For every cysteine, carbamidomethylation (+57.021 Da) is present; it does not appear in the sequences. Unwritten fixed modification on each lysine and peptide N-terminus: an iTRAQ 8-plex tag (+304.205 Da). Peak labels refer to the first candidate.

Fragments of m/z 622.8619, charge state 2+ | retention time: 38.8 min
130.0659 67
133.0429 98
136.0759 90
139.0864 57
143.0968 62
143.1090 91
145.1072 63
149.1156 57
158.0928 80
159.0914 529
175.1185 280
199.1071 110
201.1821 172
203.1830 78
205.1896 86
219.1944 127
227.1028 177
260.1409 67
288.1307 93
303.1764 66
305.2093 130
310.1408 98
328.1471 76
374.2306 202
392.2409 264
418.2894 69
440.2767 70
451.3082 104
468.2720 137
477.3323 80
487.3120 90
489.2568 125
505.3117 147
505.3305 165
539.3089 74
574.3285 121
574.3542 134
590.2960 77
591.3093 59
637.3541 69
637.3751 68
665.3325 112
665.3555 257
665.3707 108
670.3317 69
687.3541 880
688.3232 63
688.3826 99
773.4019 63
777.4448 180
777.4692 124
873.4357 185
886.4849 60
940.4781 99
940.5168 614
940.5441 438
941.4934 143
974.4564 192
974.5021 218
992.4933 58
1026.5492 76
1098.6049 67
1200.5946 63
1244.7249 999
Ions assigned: 175.1185: y1 +R; 777.4692: y7; 468.2720: b1 +Y; 539.3089: b2 +A; 773.4019: b4 +FS; 886.4849: b5 +L; 158.0928: y1-NH3; 440.2767: a1; 1244.7249: prec; 136.0759: imm(Y); 305.2093: cleaved tag
Candidate peptides:
* YAFSLLAR - 90%
Chemical formula: C52[13C]7H93N14[15N]O14
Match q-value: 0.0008
Precursor neutral mass: 1243.709 Da
Order not shown by the fragments: F3-S4, L6-A7

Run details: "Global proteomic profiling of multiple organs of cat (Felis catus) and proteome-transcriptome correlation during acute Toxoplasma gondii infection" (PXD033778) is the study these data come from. Sampled organism(s): Felis catus. The sample: time: 7 days post-infection. The digest was prepared with trypsin. Instrument | TripleTOF 5600.